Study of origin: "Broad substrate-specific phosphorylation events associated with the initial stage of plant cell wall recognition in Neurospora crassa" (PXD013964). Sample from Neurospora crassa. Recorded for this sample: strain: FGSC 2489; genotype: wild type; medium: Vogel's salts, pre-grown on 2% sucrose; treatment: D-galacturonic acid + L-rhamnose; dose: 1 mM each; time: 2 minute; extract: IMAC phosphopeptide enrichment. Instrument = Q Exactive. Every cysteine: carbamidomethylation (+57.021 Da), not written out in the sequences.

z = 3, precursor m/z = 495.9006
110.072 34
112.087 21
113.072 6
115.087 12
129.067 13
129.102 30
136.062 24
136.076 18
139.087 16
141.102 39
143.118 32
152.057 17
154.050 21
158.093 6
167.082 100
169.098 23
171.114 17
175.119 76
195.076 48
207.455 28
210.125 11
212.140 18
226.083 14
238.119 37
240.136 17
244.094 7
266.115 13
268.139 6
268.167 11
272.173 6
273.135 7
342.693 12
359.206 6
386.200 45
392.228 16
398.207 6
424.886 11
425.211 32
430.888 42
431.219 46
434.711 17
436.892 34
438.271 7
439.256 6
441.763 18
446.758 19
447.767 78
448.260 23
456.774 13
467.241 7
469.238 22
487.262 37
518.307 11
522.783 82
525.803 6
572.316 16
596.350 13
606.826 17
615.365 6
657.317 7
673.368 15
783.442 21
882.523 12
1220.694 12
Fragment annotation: [(112.087, "immonium R-NH3"), (143.118, "a2"), (158.093, "y1-NH3"), (171.114, "b2"), (175.119, "y1"), (240.136, "b3-H3PO4"), (342.693, "y7-H3PO4²⁺"), (392.228, "y8-H3PO4²⁺"), (441.763, "y9-H3PO4²⁺"), (518.307, "y5"), (525.803, "y11-H3PO4²⁺"), (615.365, "y6"), (783.442, "y8-H3PO4"), (882.523, "y9-H3PO4")]
Proposed sequence: VAS(+79.97)PAVVS(+79.97)PGTGKR (very high)
Modified residues: phosphorylation on S3 and phosphorylation on S8
Elemental formula: C57H102N18O24P2
Monoisotopic mass: 1484.6790 Da